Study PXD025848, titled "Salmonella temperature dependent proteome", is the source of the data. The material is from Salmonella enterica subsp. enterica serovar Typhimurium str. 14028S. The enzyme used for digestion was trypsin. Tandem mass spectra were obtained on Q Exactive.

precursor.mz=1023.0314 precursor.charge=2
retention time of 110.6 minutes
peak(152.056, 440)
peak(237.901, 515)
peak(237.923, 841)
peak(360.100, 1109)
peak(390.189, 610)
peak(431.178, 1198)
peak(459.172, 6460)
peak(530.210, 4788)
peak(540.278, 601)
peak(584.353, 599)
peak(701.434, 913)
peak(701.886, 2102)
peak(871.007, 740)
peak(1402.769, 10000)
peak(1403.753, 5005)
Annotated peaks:
701.434 y(7)
1402.769 y(13)
701.886 y(13)(2+)
360.100 b(3) +(+42.01)-SDD
459.172 b(4) +V
530.210 b(5) +A
431.178 a(4)
Proposed sequence: (+42.01)-SDDVALPLQFTDAAANKVK
Confidence: 90%
Mods: acetylation on the N-terminus | Elemental formula: C90H145N23O31 | Precursor mass error: +0.3 ppm | Explained intensity: 74% | Cleavages seen: 5 of 18 | Precursor neutral mass: 2044.048 Da | Residues whose order the peaks leave open: S1-D3, P7-D12, A13-K19